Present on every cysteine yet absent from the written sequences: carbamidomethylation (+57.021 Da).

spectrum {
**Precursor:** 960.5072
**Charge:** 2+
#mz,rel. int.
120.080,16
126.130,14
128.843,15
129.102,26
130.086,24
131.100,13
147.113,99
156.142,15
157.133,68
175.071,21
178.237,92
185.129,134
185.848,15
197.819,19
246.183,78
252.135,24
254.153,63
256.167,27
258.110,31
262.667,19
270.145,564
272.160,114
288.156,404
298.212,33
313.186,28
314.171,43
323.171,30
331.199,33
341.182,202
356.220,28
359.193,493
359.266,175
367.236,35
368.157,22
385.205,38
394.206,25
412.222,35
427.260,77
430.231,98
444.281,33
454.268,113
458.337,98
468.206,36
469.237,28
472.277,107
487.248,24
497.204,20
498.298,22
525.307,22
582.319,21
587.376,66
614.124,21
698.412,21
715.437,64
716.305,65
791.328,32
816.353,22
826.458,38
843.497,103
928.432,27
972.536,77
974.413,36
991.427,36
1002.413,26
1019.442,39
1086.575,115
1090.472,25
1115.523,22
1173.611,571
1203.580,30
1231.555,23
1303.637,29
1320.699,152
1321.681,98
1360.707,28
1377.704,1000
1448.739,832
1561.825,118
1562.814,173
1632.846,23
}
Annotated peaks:
ion	m/z
y1 +K	147.11
y2 +V	246.18
y3 +L	359.27
y4 +V	458.34
y5 +E	587.38
y6 +Q	715.44
y7 +Q	843.50
y8 +E	972.54
y9 +N	1086.58
y10 +S	1173.61
y12 +GF	1377.70
y13 +A	1448.74
y14 +L	1561.83
y15 +A	1632.85
b2 +SS	175.07
b3 +L	288.16
b4 +A	359.19
b5 +L	472.28
y1-H2O	129.10
y1-NH3	130.09
y6-NH3	698.41
y7-NH3	826.46
b3-H2O	270.15
b4-H2O	341.18
b5-H2O	454.27
b6-H2O	525.31
b7-H2O	582.32
a4	331.20
a5	444.28
int LA-CO	157.13
int LA	185.13
int ALA	256.17
int EQ	258.11
int SLA	272.16
int LAL	298.21
int ALAG	313.19
imm F	120.08
First choice: SSLALAGFSNEQQEVLVK
Probability: 0.99
Other possibilities: -
Modified residues: none
Precursor error: -0.1 ppm
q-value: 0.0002
Protein match: COMM domain-containing protein 2-like (LOC113493524, A0A7E5VGC2)
Precursor neutral mass: 1919.000 Da

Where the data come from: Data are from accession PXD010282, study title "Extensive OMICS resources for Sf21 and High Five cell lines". The study covers Spodoptera frugiperda and Trichoplusia ni. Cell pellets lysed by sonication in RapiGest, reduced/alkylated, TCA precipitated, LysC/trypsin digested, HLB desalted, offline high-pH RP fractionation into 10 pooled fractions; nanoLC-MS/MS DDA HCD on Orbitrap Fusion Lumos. The sample: strain: High Five; material: cells; extract: tryptic peptides, high pH reversed-phase prefractionated; method: MaxQuant Andromeda peak list, HCD FTMS. Protein cleavage by trypsin. The software merged each recognised isotope cluster into one peak at charge 1.